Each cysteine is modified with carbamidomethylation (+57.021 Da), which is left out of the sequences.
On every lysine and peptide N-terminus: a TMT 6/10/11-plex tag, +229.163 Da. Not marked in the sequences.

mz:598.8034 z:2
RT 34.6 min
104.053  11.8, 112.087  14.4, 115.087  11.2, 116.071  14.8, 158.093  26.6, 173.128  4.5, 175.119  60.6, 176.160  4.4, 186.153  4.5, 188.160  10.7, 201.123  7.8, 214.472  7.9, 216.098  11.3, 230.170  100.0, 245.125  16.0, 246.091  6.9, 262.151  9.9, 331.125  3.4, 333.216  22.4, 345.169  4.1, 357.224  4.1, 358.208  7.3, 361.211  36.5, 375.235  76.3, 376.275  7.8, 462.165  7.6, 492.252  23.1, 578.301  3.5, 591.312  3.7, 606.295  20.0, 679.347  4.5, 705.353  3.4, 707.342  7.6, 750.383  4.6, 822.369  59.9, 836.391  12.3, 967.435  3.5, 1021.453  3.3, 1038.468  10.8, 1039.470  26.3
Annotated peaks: 175.119 [y1] | 262.151 [y2] | 375.235 [y3] | 591.312 [y5] | 705.353 [y6] | 836.391 [y7] | 361.211 [b1] | 492.252 [b2] | 606.295 [b3] | 707.342 [b4] | 822.369 [b5] | 158.093 [y1-NH3] | 245.125 [y2-NH3] | 357.224 [y3-H2O] | 358.208 [y3-NH3] | 333.216 [a1] | 578.301 [a3] | 679.347 [a4] | 173.128 [int. LS-CO] | 201.123 [int. LS] | 216.098 [int. NT] | 246.091 [int. MN] | 331.125 [int. NTD] | 462.165 [int. MNTD] | 104.053 [immonium M] | 112.087 [immonium R-NH3] | 230.170 [cleaved tag]
Match: MMNTDLSR
Match probability: 0.99
Precursor error: +2.5 ppm | Backbone bonds with an ion: 7 of 7 | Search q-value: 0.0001 | Stretches of unproven order: none

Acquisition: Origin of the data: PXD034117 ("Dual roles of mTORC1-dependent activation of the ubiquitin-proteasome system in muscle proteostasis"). The analysed material came from Mus musculus. Sample conditions: material: skeletal muscle. The peptides come from proteins digested with trypsin. MS/MS acquired on Q Exactive HF.